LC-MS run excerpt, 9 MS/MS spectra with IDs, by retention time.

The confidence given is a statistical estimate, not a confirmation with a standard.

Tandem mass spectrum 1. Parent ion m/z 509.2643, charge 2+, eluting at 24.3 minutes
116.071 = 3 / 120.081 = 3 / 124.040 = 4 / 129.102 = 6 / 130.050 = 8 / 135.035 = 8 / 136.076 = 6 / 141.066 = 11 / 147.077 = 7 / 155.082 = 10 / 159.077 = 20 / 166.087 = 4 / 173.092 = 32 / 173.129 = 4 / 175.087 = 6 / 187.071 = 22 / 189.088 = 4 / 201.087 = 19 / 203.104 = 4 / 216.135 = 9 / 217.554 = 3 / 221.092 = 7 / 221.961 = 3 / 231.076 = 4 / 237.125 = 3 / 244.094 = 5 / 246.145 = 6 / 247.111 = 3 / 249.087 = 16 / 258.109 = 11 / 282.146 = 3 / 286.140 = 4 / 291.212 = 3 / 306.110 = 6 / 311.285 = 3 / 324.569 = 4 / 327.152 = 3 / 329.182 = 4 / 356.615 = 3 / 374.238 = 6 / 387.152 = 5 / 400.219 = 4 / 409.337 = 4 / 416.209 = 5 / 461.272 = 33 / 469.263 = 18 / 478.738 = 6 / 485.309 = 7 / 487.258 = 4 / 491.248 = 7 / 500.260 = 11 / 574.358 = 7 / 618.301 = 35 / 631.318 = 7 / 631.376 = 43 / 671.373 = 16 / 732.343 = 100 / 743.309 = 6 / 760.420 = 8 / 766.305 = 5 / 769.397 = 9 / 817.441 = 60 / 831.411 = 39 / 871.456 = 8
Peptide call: AEGEGISKVQ
Confidence: 99%
Formula: C42H72N12O17
Measured neutral mass: 1016.514 Da
Order taken from the database: A1-E2
Marked peaks: 130.05 = y1-17 | 147.08 = y1 | 173.09 = a2 | 201.09 = b2 | 244.09 = int. GEG | 246.15 = y2 | 258.11 = b3 | 374.24 = y3 | 387.15 = b4 | 400.22 = y8-18^2 | 461.27 = y4 | 500.26 = prec-18^2 | 574.36 = y5 | 631.38 = y6 | 760.42 = y7 | 817.44 = y8 | 871.46 = b9

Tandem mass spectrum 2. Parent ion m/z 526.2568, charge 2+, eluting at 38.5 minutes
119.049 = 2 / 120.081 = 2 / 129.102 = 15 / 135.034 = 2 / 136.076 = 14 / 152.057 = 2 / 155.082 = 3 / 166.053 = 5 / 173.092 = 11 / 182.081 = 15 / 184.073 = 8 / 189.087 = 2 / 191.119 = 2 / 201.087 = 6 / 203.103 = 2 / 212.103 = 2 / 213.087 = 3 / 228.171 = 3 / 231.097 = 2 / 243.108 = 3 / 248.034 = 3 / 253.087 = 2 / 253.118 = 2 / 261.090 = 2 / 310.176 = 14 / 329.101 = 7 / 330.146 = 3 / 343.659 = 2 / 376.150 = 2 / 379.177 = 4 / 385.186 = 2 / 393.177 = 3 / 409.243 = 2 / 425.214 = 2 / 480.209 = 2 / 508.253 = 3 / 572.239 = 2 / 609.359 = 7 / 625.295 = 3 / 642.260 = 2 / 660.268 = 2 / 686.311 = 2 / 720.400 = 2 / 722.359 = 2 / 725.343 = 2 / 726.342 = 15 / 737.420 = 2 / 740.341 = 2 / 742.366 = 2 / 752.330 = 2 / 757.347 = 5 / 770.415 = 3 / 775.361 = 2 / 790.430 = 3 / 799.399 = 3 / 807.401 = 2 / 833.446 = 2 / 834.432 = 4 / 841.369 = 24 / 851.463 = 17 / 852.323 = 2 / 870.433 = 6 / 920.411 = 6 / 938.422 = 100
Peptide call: LPDTRSEAY
Confidence: 99%
Formula: C45H70N12O17
Measured neutral mass: 1050.499 Da
Order taken from the database: R5-E7
Marked peaks: 136.08 = imm Y | 182.08 = y1 | 213.09 = int. PD | 253.12 = y2 | 625.30 = y5 | 686.31 = int. PDTRSE | 726.34 = y6 | 799.40 = b7 | 841.37 = y7 | 870.43 = b8 | 920.41 = y8-18 | 938.42 = y8
Looks chimeric with: AENQTVVKY [z=2] - 201.09 = b2 | 310.18 = y2 | 409.24 = y3 | 609.36 = y5 | 737.42 = y6 | 851.46 = y7

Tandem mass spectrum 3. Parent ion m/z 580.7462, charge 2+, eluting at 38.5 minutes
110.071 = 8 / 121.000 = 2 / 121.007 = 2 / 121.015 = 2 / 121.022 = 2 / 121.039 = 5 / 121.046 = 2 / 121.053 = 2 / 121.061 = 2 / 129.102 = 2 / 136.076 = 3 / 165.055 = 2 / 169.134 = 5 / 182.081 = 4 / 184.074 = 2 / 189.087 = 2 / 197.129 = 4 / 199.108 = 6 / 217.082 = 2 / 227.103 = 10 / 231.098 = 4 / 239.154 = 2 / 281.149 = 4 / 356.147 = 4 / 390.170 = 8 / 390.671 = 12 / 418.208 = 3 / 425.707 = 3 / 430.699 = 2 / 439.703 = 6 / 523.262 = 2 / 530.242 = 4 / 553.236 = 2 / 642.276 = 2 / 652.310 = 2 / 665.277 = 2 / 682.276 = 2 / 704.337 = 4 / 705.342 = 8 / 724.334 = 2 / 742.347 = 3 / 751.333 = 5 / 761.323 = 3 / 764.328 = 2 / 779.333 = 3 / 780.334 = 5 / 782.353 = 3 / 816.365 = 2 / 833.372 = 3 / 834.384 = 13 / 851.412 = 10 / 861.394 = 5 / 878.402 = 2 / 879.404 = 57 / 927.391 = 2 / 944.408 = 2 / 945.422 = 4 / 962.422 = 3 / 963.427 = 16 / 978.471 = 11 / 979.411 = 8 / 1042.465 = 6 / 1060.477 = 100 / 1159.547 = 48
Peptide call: SEFRDESQY
Confidence: 90%
Formula: C49H69N13O20
Measured neutral mass: 1159.478 Da
Order taken from the database: S1-E2, F3-E6, S7-Q8
Marked peaks: 136.08 = imm Y | 182.08 = y1 | 189.09 = a2 | 217.08 = b2 | 390.17 = y6-18^2 | 764.33 = b6 | 779.33 = y6-18 | 927.39 = y7-17 | 944.41 = y7 | 979.41 = b8
Looks chimeric with: VPEEGGATHVY [z=2] - 197.13 = b2 | 281.15 = y2 | 418.21 = y3 | 704.34 = y7 | 878.40 = b9 | 962.42 = y9

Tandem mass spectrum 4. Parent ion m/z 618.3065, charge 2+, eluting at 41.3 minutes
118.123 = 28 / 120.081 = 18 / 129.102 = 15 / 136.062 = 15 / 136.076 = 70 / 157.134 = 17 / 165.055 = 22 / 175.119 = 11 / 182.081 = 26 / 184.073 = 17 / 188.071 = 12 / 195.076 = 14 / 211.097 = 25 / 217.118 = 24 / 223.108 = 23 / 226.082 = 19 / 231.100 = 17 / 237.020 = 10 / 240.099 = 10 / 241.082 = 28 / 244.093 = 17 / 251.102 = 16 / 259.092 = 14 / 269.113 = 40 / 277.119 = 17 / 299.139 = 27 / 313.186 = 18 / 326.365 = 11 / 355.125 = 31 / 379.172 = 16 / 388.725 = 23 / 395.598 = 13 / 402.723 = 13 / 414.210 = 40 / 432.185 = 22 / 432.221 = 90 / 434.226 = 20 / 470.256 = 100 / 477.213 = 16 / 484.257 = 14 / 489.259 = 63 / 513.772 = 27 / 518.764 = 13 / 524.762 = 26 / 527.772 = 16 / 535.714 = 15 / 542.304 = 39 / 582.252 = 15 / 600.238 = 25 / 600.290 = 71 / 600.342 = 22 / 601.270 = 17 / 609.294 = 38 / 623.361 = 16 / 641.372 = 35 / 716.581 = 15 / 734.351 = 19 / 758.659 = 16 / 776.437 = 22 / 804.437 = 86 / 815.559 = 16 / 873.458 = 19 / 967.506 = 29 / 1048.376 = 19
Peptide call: REQKVYYSY
Confidence: 99%
Formula: C57H82N14O17
Measured neutral mass: 1234.598 Da
Order taken from the database: R1-Q3
Marked peaks: 136.08 = imm Y | 182.08 = y1 | 251.10 = y2-18 | 269.11 = y2 | 402.72 = b6^2 | 414.21 = b3 | 484.26 = b7^2 | 518.76 = b8-18^2 | 527.77 = b8^2 | 542.30 = b4 | 609.29 = prec-18^2 | 623.36 = b5-18 | 641.37 = b5 | 776.44 = a6 | 804.44 = b6 | 967.51 = b7

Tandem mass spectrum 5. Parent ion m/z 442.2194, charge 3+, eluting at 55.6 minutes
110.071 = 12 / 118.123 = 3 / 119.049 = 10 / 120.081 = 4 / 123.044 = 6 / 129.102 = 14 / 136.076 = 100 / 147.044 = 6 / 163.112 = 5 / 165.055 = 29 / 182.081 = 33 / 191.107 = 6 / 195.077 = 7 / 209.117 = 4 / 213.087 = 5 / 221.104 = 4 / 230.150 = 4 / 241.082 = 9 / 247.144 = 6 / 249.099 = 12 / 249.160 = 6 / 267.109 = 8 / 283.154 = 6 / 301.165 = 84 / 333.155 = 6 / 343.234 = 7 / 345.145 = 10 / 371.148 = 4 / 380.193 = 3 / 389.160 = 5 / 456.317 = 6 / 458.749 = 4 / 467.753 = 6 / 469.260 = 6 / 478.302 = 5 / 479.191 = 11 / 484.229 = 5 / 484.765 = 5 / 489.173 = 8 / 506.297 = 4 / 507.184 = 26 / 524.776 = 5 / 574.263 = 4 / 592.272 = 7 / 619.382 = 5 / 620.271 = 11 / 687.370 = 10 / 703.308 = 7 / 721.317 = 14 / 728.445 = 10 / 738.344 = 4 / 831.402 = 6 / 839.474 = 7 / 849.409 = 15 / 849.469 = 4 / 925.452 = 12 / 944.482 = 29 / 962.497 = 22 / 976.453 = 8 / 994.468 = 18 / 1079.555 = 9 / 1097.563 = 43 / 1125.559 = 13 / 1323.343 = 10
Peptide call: EEEHITKIYY
Confidence: 90%
Formula: C61H89N13O20
Measured neutral mass: 1323.636 Da
Order taken from the database: H4-I5, T6-I8
Marked peaks: 110.07 = imm H | 136.08 = imm Y | 182.08 = y1 | 241.08 = b2-18 | 343.23 = int. ITK | 345.15 = y2 | 380.19 = int. EHI | 456.32 = int. ITKI | 469.26 = y7^2 | 506.30 = int. TKIY | 507.18 = b4-18 | 524.78 = y8-18^2 | 620.27 = b5-18 | 687.37 = y5 | 721.32 = b6-18 | 849.41 = b7-18 | 962.50 = b8-18 | 1125.56 = b9-18

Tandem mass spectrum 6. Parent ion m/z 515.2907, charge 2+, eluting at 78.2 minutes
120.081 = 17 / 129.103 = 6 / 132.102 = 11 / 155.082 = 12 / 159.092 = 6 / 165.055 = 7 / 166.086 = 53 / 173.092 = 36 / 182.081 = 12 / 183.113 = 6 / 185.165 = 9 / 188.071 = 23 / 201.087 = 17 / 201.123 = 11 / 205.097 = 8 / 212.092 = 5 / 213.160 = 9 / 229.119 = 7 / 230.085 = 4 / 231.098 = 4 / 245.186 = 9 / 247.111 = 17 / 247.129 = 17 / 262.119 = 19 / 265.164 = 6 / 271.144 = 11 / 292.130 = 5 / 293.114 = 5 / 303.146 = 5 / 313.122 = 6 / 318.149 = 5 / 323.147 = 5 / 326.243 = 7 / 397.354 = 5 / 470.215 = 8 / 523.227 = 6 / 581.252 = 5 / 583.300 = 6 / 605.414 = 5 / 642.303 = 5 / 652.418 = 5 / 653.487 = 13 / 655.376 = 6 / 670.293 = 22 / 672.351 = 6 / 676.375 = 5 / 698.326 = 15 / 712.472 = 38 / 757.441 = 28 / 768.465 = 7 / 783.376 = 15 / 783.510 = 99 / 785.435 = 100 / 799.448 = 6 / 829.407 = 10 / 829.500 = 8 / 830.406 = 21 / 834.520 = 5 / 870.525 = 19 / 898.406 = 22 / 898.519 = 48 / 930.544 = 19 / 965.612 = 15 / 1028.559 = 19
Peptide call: AEVKQVLGW
Confidence: 90%
Formula: C48H76N12O13
Measured neutral mass: 1028.567 Da
Order taken from the database: A1-E2, V3-V6
Marked peaks: 159.09 = imm W | 173.09 = a2 | 201.09 = b2 | 205.10 = y1 | 262.12 = y2 | 655.38 = b6 | 768.47 = b7 | 829.50 = y7
Looks chimeric with: AEANHFIDL [z=2] - 132.10 = y1 | 247.13 = y2 | 523.23 = b5 | 670.29 = b6 | 783.38 = b7 | 898.41 = b8

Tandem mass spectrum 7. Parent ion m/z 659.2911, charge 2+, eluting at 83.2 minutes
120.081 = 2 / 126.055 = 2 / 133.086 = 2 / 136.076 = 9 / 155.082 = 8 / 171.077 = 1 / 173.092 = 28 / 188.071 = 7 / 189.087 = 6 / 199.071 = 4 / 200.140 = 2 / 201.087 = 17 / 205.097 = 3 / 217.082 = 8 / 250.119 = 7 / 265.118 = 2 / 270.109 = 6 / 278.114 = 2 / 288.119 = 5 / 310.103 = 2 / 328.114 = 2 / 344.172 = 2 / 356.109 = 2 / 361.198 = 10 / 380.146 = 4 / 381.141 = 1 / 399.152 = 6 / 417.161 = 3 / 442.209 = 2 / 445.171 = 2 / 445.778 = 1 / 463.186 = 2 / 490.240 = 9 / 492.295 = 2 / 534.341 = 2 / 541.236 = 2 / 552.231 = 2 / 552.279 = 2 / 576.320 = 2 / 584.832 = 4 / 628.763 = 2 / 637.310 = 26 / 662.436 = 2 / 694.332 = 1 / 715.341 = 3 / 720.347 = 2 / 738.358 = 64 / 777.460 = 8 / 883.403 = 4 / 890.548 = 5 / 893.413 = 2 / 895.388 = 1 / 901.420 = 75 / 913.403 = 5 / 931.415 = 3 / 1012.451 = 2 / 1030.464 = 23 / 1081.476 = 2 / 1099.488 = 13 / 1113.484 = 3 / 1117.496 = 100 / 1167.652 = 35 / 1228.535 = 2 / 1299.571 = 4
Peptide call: AESEYTFERW
Confidence: 99%
Formula: C60H80N14O20
Measured neutral mass: 1316.568 Da
Order taken from the database: A1-E2
Marked peaks: 120.08 = imm F | 136.08 = imm Y | 173.09 = a2 | 189.09 = int. ES-28 | 199.07 = int. ES-18 | 201.09 = b2 | 205.10 = y1 | 217.08 = int. ES | 265.12 = int. YT | 270.11 = b3-18 | 288.12 = b3 | 344.17 = y2-17 | 361.20 = y2 | 380.15 = int. SEY | 399.15 = b4-18 | 417.16 = b4 | 442.21 = y6-18^2 | 490.24 = y3 | 637.31 = y4 | 720.35 = y5-18 | 738.36 = y5 | 883.40 = y6-18 | 901.42 = y6 | 1012.45 = y7-18 | 1030.46 = y7 | 1099.49 = y8-18 | 1113.48 = b9 | 1117.50 = y8 | 1228.54 = y9-18

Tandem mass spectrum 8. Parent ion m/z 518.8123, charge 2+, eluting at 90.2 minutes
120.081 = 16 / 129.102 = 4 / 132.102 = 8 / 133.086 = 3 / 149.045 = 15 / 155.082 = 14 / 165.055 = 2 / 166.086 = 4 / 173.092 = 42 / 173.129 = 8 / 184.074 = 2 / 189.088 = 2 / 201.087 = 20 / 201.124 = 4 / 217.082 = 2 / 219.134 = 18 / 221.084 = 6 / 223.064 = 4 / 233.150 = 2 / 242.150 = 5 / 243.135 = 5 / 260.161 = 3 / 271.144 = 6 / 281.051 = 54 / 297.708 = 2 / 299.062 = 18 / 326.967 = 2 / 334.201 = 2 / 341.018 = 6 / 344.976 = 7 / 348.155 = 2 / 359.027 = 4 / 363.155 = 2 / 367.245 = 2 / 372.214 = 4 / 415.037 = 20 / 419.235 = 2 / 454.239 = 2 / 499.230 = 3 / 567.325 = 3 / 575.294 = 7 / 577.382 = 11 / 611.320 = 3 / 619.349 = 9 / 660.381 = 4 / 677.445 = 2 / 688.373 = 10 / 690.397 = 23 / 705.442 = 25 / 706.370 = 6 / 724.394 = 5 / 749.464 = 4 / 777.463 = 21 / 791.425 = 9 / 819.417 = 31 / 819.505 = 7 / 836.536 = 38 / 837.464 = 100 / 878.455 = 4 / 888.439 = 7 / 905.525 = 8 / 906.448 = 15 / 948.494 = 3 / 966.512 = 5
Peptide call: AEPRLPLQL
Confidence: 99%
Formula: C47H81N13O13
Measured neutral mass: 1035.610 Da
Order taken from the database: A1-E2, P3-R4, P6-L7
Marked peaks: 132.10 = y1 | 173.09 = a2 | 201.09 = b2 | 242.15 = y2-18 | 243.14 = y2-17 | 260.16 = y2 | 367.25 = int. PRL | 454.24 = b4 | 567.33 = b5 | 577.38 = int. PRLPL | 705.44 = int. PRLPLQ | 749.46 = a7 | 777.46 = b7 | 819.51 = y7-17 | 836.54 = y7 | 905.53 = b8
Looks chimeric with: AEFARIMSI [z=2] - 219.13 = y2 | 348.16 = b3 | 575.29 = b5 | 690.40 = y6 | 819.42 = b7 | 837.46 = y7 | 906.45 = b8 | 966.51 = y8

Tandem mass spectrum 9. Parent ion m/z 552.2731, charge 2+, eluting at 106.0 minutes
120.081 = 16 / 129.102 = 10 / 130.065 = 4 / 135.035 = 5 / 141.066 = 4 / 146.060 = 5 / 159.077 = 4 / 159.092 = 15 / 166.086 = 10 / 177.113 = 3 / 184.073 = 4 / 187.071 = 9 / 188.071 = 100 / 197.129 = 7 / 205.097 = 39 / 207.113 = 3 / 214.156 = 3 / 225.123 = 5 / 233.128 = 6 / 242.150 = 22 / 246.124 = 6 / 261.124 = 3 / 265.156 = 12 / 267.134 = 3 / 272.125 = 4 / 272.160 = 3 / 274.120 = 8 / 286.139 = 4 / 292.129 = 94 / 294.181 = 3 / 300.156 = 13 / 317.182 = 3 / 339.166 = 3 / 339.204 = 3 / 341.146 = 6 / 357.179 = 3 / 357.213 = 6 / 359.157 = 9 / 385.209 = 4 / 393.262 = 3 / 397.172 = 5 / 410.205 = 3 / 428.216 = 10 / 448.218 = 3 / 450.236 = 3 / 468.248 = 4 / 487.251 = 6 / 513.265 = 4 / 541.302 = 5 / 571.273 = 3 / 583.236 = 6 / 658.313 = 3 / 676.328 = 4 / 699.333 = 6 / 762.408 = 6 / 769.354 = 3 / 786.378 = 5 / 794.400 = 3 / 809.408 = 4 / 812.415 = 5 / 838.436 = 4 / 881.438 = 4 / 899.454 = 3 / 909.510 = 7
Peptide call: GEIQIDGVSW
Confidence: 99%
Formula: C49H74N12O17
Measured neutral mass: 1102.532 Da
Order taken from the database: G1-E2, G7-V8
Marked peaks: 159.08 = a2 | 159.09 = imm W | 187.07 = b2 | 205.10 = y1 | 214.16 = int. IQ-28 | 242.15 = int. IQ | 272.13 = int. DGV | 272.16 = a3 | 274.12 = y2-18 | 286.14 = int. IDG | 292.13 = y2 | 300.16 = b3 | 357.18 = int. QID | 359.16 = int. DGVS | 385.21 = int. IDGV | 410.21 = b4-18 | 428.22 = b4 | 448.22 = y4 | 541.30 = b5 | 676.33 = y6 | 786.38 = y7-18 | 794.40 = b8-18 | 812.42 = b8 | 881.44 = b9-18 | 899.45 = b9

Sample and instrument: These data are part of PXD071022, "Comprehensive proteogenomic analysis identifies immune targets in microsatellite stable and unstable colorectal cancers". organism=Homo sapiens. HLA class I immunopeptidomics of primary colorectal tumours was combined with matched RNA-seq. The aim was to find tumour-associated and aberrantly expressed tumour-specific antigens, and to test whether microsatellite-stable tumours are antigen poor compared with microsatellite-unstable ones. Each tumour gave one immunoprecipitation, injected twice. Conditions of this sample: material: primary tumor tissue (sigmoid colon); clinical group: colon adenocarcinoma; extract: HLA class I peptides (W6/32 immunoprecipitation). Digestion protocol: none (no protease). MS instrument: Orbitrap Ascend.